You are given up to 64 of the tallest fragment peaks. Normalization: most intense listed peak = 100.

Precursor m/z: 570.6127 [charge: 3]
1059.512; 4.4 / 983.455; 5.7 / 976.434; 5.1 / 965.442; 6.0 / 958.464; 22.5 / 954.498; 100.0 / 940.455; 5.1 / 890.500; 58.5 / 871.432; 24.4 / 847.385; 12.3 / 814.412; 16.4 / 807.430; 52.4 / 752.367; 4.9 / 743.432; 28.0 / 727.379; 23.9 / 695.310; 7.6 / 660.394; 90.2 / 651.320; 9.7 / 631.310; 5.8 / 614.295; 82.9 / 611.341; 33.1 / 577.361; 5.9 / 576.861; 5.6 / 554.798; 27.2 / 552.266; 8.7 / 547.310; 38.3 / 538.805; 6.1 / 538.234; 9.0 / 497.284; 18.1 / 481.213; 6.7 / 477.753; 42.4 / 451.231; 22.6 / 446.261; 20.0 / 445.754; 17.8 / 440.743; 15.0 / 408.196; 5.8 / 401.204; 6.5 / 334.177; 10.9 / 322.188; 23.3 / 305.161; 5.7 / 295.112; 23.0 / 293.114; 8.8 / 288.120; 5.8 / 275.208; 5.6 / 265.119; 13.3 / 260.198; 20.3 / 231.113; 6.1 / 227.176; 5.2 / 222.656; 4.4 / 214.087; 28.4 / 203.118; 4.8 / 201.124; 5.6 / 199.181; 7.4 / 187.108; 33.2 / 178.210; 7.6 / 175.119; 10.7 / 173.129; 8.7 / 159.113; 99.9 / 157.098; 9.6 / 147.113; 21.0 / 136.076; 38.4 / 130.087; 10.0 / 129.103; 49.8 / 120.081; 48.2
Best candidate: M[Oxidation]DKFLTSGSLYEFR [99%]
Formula: C77H116N18O24S
Calculated mass: 1708.8131 Da
Error: +1.9 ppm
Explained intensity: 27%
Backbone bonds with an ion: 10 of 13
Measured neutral mass: 1708.816 Da
Residues the ladder does not order: M1-F4
Fragment annotation:
ion	m/z
imm. F	120.081
imm. Y	136.076
y1	175.119
y2-NH3	305.161
y2	322.188
y3	451.231
b4	538.234
y4	614.295
b5	651.320
y5	727.379
b6	752.367
y6	814.412
y7	871.432
y8-H2O	940.455
y8	958.464
b9-H2O	965.442
b9	983.455
y9	1059.512

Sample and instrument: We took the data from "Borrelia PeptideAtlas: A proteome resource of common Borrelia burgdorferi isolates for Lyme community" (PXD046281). The material is from Borreliella burgdorferi. Conditions of this sample: run type: fraction series; strain: B31-5A4; extract: total proteome, high pH reversed-phase fractionation; fraction: fraction 5.